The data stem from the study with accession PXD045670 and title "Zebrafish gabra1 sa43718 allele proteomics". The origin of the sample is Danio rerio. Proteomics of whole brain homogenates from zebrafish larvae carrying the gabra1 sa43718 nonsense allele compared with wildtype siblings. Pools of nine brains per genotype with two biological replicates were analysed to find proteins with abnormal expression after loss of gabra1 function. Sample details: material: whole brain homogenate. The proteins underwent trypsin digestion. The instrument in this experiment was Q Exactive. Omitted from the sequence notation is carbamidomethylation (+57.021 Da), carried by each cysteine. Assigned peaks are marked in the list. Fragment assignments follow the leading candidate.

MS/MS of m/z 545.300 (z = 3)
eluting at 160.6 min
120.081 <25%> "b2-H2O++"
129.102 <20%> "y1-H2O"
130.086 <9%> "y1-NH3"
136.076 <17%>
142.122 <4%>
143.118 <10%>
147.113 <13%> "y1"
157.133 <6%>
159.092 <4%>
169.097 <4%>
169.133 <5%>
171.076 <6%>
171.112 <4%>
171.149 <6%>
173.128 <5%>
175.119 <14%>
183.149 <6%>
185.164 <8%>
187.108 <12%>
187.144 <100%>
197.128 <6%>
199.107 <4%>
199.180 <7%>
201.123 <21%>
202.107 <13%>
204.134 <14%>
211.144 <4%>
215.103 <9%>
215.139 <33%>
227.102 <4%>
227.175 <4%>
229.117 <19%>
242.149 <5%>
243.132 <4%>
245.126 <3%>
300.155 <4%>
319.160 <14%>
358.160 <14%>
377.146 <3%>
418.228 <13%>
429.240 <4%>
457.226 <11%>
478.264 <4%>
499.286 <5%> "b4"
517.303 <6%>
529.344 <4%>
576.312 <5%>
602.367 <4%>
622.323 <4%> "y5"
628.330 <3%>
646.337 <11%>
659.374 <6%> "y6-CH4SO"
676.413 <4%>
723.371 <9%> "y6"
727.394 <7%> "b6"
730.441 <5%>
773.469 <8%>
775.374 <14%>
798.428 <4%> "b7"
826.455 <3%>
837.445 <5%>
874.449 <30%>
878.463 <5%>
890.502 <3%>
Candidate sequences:
* KQELIDALTM(+15.99)QLSK | 0.90
PTMs: oxidation on M10
Elemental formula: C70H124N18O24S
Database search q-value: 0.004
From protein: X-ray repair cross-complementing protein 6 isoform X1 (xrcc6, A0AC58GUY6)
Organism: Danio rerio
Observed mass: 1632.878 Da